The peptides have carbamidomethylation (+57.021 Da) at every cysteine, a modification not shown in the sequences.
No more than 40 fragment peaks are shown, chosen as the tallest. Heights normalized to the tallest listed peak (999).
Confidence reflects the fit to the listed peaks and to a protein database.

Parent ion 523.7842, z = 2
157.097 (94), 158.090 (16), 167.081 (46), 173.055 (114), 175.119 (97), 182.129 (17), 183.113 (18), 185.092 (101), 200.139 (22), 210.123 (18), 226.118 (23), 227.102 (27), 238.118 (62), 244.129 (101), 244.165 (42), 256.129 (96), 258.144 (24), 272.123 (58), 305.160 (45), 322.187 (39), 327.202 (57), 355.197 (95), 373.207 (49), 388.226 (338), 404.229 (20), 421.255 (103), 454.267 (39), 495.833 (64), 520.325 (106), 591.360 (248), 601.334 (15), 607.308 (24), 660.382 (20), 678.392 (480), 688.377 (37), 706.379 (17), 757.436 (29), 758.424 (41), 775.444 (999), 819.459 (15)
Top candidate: DGVPSAVVFR 0.99
Mods: none | Mass error: -1.7 ppm | Share of listed intensity explained: 89% | Bond coverage: 8 of 9 | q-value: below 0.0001 | Protein match: YibQ protein (SPO2148, Q5LRI0) | Organism: Ruegeria pomeroyi | Neutral mass: 1045.554 Da | Stretches of unproven order: D1-G2
Explained peaks: y7 (775.44); y6 (678.39); y7^2 (388.23); y5 (591.36); b2 (173.06); y4 (520.33); y3 (421.26); a3 (244.13); int(PS) (185.09); y1 (175.12); int(PSA) (256.13); int(VPSA) (355.20); int(GV) (157.10); int(PSA-H2O) (238.12); b3 (272.12); int(PS-H2O) (167.08); y2-NH3 (305.16); y7-NH3 (758.42); int(PSAVV) (454.27); y2 (322.19); y7-H2O (757.44); int(SAV) (258.14); y3-NH3 (404.23); y6-H2O (660.38); y1-NH3 (158.09); int(PSAVVF) (601.33)

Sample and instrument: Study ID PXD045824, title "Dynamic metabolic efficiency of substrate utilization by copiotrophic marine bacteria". Species in the dataset: Alteromonas macleodii and Ruegeria pomeroyi DSS-3. Sample conditions: strain: DSS-3; material: cells; medium: acetate. The digesting enzyme was trypsin. The mass spectrometer was Orbitrap Fusion.